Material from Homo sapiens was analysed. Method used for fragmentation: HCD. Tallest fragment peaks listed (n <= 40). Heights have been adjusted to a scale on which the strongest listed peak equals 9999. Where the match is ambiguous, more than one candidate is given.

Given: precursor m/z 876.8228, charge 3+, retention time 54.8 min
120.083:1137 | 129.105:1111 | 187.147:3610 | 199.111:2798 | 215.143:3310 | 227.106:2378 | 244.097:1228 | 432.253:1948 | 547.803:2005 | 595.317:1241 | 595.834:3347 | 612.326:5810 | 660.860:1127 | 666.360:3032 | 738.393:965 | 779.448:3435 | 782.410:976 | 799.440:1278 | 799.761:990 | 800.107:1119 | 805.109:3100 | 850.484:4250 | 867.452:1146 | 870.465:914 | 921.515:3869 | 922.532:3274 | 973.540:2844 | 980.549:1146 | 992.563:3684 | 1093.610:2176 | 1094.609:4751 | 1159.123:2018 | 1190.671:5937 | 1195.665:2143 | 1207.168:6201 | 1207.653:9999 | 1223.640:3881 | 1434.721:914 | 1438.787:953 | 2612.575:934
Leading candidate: TITGLNVLRIIN(+0.98)EPTAAAIAYGLDK (leaning); or TITGLN(+0.98)VLRIINEPTAAAIAYGLDK (doubtful); or TITGLNVLRIINEPTAAAIAYGLDK selected as M+1 (doubtful)
From protein: Heat shock-related 70 kDa protein 2 (HSPA2, P54652)
Position in protein: 164-188
Protein's organism: Homo sapiens
Precursor neutral mass: 2627.447 Da
Marked peaks for the leading candidate: 129.11 -> y1-H2O, 187.15 -> a2, 215.14 -> b2, 432.25 -> y4, 595.32 -> y5, 595.83 -> y12 2+, 666.36 -> y6, 779.45 -> y7, 850.48 -> y8, 921.52 -> y9, 992.56 -> y10, 1093.61 -> y11, 1190.67 -> y12, 1434.72 -> y14